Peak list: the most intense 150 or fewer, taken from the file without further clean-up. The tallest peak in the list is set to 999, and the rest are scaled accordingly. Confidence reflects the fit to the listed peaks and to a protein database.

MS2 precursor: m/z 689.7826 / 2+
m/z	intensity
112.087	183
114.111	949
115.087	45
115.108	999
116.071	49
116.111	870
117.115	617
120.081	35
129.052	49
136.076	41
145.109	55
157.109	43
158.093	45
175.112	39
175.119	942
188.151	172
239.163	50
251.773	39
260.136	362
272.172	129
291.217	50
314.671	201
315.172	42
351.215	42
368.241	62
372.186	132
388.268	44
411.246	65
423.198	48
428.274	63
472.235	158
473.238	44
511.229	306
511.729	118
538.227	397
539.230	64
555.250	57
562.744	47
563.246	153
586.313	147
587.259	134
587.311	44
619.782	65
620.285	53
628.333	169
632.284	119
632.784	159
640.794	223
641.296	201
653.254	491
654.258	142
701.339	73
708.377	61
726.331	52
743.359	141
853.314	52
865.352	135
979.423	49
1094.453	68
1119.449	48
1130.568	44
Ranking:
#1 (itraq4)-DYDDMS(ph)PRR, probability 0.99
Modifications: an iTRAQ 4-plex tag on the N-terminus and phosphorylation on S6 | Calculated monoisotopic mass: 1377.5506 Da | Error: +0.0 ppm | Backbone bonds with an ion: 6 of 8 | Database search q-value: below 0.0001 | Source protein: Heterogeneous nuclear ribonucleoprotein K (Hnrnpk, P61979) | Residues: 279-287 | Taxon: Mus musculus
Labelled peaks: y1 175.119, y3 428.274, b1 260.136, b2 423.198, b3 538.227, b4 653.254, y1-H2O 157.109, y1-NH3 158.093, y3-NH3 411.246, y5-H3PO4 628.333, y5-H3PO4++ 314.671, y6-H3PO4 743.359, y6-H3PO4++ 372.186, y8-H3PO4++ 511.229, b6-H3PO4 853.314, precursor-H3PO4++ 640.794, imm. R-NH3 112.087, imm. Y 136.076, intact tag 145.109, tag reporter 114.111, tag reporter 115.108, tag reporter 116.111, tag reporter 117.115, y5-H3PO4++ iso1 315.172, y8-H3PO4++ iso1 511.729, b3 iso1 539.230, precursor-H3PO4++ iso1 641.296, b4 iso1 654.258

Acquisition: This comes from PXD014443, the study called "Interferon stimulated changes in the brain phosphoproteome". Species: Mus musculus. Sample details: material: primary astrocytes; extract: singly phosphorylated peptides; fraction: 2. The proteins underwent trypsin digestion. The data come from Q Exactive.